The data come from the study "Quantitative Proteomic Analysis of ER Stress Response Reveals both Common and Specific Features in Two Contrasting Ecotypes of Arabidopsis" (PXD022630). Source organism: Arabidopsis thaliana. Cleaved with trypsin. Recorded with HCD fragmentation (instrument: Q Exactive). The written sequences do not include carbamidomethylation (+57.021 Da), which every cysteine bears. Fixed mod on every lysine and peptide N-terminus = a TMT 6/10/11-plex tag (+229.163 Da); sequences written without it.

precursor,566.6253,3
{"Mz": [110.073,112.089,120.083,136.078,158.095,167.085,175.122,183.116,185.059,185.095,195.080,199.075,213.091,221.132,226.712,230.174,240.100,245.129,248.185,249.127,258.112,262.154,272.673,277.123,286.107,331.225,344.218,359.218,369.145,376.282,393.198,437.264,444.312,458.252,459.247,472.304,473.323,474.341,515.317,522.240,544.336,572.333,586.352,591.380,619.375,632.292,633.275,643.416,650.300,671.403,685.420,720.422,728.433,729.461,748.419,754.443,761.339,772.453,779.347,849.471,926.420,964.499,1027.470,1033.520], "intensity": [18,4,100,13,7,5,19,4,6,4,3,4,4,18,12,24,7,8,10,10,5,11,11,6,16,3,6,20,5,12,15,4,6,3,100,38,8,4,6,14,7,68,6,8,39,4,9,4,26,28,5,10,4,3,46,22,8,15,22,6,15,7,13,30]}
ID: NDIVTFEQEMSR
Match confidence: very strong, 99%
Not ruled out: none
PTMs: only the fixed ones
Chemical formula: C69[13C]4H117N18[15N]O25S
Share of listed intensity explained: 61%
Bond coverage: 11 of 11
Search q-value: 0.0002
Neutral mass: 1696.854 Da
Explained peaks: 459.247 is b2; 120.083 is imm. F; 572.333 is b3; 671.403 is b4; 650.300 is y5; 230.174 is cleaved tag; 779.347 is y6; 754.443 is b5-18; 175.122 is y1; 221.132 is internal-TF-28; 393.198 is y3; 772.453 is b5; 926.420 is y7; 522.240 is y4; 1027.470 is y8; 262.154 is y2; 249.127 is internal-TF; 633.275 is y5-17; 761.339 is y6-18; 245.129 is y2-17; 544.336 is a3; 240.100 is internal-EQ-18; 158.095 is y1-17; 277.123 is internal-FE; 344.218 is b1; 258.112 is internal-EQ; 643.416 is a4; 112.089 is imm. R-17; 632.292 is y5-18